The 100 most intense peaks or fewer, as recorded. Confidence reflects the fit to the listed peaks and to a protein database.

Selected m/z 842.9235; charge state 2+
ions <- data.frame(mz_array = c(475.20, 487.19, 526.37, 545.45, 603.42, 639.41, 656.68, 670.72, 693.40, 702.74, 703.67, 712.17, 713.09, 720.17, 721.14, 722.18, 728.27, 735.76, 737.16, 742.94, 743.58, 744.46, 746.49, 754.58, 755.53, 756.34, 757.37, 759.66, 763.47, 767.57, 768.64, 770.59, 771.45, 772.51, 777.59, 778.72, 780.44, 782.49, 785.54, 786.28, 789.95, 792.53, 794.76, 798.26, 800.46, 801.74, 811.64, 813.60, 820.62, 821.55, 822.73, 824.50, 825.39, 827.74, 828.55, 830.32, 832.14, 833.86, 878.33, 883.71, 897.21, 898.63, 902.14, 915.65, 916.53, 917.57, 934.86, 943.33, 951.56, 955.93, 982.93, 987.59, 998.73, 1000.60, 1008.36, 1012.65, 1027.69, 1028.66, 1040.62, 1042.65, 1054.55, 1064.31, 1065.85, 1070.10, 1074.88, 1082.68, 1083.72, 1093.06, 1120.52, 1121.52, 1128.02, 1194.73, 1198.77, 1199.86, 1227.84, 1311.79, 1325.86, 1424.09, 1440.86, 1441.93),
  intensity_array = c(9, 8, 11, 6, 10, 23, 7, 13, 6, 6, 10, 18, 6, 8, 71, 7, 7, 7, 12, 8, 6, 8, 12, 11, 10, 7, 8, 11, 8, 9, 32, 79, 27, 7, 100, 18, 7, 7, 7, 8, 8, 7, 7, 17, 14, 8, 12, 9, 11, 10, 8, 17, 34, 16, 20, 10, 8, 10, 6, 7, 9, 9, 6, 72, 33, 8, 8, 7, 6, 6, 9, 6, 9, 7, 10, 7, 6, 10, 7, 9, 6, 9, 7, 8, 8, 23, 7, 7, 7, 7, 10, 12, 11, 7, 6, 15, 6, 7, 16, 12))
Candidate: DPFDKPSQPGELEIL (99%)
Mods: none
Calculated monoisotopic mass: 1683.8356 Da
Precursor mass error: -1.9 ppm
Share of listed intensity explained: 43%
Explained peaks: 475.20 = b4 | 603.42 = b5 | 721.14 = b13^2+ | 737.16 = y13^2+ | 768.64 = b14-H2O^2+ | 770.59 = y7 | 771.45 = y7 iso1 | 777.59 = b14^2+ | 785.54 = y14^2+ | 898.63 = y8 | 915.65 = b8 | 916.53 = b8 iso1 | 1012.65 = b9 | 1082.68 = y10 | 1083.72 = y10 iso1 | 1198.77 = b11 | 1199.86 = b11 iso1 | 1311.79 = b12 | 1325.86 = y12 | 1440.86 = b13 | 1441.93 = b13 iso1

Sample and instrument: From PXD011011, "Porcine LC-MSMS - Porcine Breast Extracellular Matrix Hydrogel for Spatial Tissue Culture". Sample source (organism): Sus scrofa domesticus. Proteomic characterisation of the extracellular matrix extracted from decellularised porcine breast fatty tissue, used to make hydrogels and porous scaffolds for spatial culture of human breast cells. Decellularisation with detergents (conventional method versus a modified method) was followed by protein extraction with a urea/thiourea gradient and LC-MS/MS identification. Experimental condition: material: decellularized breast fatty tissue extracellular matrix. Proteolytic enzyme: trypsin. Spectra from LTQ Orbitrap Elite. Low-resolution MS/MS; allow 0.5 m/z on fragment masses.